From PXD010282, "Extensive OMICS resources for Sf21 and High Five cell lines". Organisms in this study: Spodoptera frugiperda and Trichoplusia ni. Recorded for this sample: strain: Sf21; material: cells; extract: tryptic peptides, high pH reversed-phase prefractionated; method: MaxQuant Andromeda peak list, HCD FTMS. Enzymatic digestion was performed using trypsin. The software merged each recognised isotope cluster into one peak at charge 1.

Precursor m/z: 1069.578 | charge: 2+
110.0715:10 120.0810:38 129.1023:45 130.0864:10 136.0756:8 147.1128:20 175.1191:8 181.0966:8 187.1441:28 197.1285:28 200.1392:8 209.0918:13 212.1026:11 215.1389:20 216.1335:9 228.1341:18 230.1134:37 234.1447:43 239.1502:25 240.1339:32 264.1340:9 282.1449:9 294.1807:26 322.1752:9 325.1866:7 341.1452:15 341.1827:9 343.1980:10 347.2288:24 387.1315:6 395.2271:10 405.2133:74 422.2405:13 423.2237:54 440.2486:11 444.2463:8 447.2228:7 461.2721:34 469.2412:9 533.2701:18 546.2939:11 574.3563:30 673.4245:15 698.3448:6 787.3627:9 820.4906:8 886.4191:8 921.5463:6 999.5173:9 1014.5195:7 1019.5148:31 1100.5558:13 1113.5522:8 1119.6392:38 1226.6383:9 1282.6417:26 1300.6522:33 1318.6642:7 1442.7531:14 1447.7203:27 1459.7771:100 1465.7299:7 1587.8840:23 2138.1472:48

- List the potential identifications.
  * [-17.0265]-QPLTQKPNEPTTFVLNLSK - 0.99

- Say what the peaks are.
  m/z 120.0810: immonium F
m/z 129.1023: y1-H2O
m/z 130.0864: y1-NH3
m/z 147.1128: y1
m/z 181.0966: a2
m/z 187.1441: int(LT-CO)
m/z 197.1285: int(LT-H2O)
m/z 200.1392: int(LN-CO)
m/z 209.0918: b2
m/z 212.1026: int(PN)
m/z 215.1389: int(LT)
m/z 216.1335: y2-H2O
m/z 228.1341: int(LN)
m/z 230.1134: int(TQ)
m/z 234.1447: y2
m/z 294.1807: a3
m/z 322.1752: b3
m/z 325.1866: int(LTQ-H2O)
m/z 341.1452: int(PNE)
m/z 343.1980: int(LTQ)
m/z 347.2288: y3
m/z 395.2271: a4
m/z 405.2133: b4-H2O
m/z 423.2237: b4
m/z 440.2486: int(PLTQ)
m/z 444.2463: y4-NH3
m/z 447.2228: int(PTTF)
m/z 461.2721: y4
m/z 469.2412: int(KPNE)
m/z 533.2701: b5-H2O
m/z 546.2939: int(PTTFV)
m/z 574.3563: y5
m/z 673.4245: y6
m/z 820.4906: y7
m/z 921.5463: y8
m/z 1019.5148: b9
m/z 1119.6392: y10
m/z 1300.6522: b12-H2O
m/z 1318.6642: b12
m/z 1442.7531: y13-NH3
m/z 1447.7203: b13-H2O
m/z 1459.7771: y13
m/z 1465.7299: b13
m/z 1587.8840: y14
m/z 2138.1472: prec

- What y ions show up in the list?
  y1, y2, y3, y4, y5, y6, y7, y8, y10, y13 and y14.

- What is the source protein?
  Dolichyl-diphosphooligosaccharide--protein glycosyltransferase subunit 2 (SFRICE_017596, A0A2H1W5E4, Spodoptera frugiperda), residues 318 to 336; number of other genes with the same peptide: 1.